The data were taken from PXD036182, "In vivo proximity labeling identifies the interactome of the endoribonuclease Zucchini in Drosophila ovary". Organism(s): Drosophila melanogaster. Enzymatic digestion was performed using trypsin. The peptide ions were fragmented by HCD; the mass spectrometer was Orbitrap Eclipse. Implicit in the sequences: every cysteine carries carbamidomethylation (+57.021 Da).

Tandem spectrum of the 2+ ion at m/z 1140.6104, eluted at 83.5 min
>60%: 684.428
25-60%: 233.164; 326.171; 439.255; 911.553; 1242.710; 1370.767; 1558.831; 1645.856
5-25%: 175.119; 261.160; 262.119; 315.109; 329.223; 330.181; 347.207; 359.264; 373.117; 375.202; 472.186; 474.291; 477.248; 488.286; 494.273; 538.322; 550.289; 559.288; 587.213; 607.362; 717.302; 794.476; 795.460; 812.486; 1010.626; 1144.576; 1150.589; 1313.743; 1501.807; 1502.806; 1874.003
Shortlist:
1) FLFGGLSGMGATMVVQPLDLVK | 99%
PTMs: none; Chemical formula: C105H170N24O28S2; Theoretical neutral mass: 2279.2058 Da; Share of listed intensity explained: 74%; Taxon: Drosophila melanogaster
Peak identities:
- 233.16: a2
- 261.16: b2
- 262.12: internal FGG
- 326.17: internal PLD
- 330.18: internal MVV
- 359.26: y3
- 375.20: internal LFGG
- 439.26: internal PLDL
- 474.29: y4
- 538.32: internal PLDLV
- 684.43: y6
- 794.48: y7-H2O
- 795.46: y7-NH3
- 812.49: y7
- 911.55: y8
- 1010.63: y9
- 1242.71: y11
- 1313.74: y12
- 1370.77: y13
- 1501.81: y14
- 1502.81: y14 13C
- 1558.83: y15
- 1645.86: y16